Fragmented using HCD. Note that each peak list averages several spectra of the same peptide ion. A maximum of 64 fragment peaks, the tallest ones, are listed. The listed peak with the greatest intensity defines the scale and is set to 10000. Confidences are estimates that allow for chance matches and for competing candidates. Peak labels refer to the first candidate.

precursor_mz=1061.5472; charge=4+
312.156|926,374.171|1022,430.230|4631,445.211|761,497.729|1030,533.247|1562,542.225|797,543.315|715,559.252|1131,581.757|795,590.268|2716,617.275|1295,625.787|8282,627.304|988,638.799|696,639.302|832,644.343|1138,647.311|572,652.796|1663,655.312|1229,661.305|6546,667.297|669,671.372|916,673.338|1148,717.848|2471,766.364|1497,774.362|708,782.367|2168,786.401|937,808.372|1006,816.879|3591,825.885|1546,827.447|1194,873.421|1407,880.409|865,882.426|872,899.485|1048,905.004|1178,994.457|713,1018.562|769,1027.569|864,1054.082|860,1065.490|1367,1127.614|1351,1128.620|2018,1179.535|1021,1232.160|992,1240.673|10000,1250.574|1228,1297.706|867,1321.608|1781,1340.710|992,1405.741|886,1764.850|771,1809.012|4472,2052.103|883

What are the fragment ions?
430.230 = y4, 543.315 = y5, 671.372 = y6, 786.401 = y7, 899.485 = y8, 1027.569 = y9, 1128.620 = y10, 1809.012 = y16, 905.004 = y16++, 1018.562 = y18++, 1054.082 = y19++, 1127.614 = y20++, 1240.673 = y22++, 827.447 = y22+++, 667.297 = b5, 766.364 = b6, 880.409 = b7, 994.457 = b8, 497.729 = b8++, 1065.490 = b9, 533.247 = b9++, 1179.535 = b10, 590.268 = b10++, 1250.574 = b11, 625.787 = b11++, 1321.608 = b12, 661.305 = b12++, 717.848 = b13++, 782.367 = b14++, 825.885 = b15++, 882.426 = b16++, 1232.160 = y22-NH3++, 581.757 = b10-NH3++, 617.275 = b11-NH3++, 652.796 = b12-NH3++, 816.879 = b15-H2O++, 873.421 = b16-H2O++, 639.302 = a5, 374.171 = int PEF, 445.211 = int PEFA, 559.252 = int PEFAN

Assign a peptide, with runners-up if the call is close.
HHQTYVNNANAALESLPEFANLPVEELITKLDQLPADK 99%

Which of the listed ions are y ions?
y4, y5, y6, y7, y8, y9, y10, y16, y18, y19, y20 and y22.